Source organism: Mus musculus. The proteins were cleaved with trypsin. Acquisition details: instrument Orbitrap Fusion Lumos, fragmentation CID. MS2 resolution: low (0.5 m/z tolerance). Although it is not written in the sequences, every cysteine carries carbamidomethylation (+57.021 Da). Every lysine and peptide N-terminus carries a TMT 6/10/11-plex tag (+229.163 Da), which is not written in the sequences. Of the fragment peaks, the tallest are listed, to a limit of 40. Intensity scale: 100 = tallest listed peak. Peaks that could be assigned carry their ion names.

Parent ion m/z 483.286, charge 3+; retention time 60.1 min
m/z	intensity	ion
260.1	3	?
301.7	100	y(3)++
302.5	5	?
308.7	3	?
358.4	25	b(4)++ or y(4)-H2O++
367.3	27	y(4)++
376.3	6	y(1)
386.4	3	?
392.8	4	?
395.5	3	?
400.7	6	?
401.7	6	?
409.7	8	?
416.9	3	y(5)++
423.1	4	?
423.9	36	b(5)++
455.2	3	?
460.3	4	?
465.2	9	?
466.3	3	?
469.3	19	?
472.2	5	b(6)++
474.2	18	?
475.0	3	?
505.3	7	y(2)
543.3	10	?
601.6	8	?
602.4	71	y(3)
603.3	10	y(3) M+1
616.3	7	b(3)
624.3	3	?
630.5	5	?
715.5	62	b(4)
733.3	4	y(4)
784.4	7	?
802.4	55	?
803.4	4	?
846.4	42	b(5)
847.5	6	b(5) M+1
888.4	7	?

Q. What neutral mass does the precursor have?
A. 1446.836 Da, obtained as 3 × (m/z − 1.00728).

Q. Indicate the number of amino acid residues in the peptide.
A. The peptide has 8 residues.

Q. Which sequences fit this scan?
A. CIIVMPEK [high]

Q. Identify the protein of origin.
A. Cystathionine beta-synthase (Cbs, Q91WT9), residues 162 to 169.

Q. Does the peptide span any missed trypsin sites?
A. No site was missed.

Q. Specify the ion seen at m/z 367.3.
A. m/z 367.3 = y(4)++; the last 4 residues (MPEK), charge 2+.

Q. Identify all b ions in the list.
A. b3, b4, b5 and b6.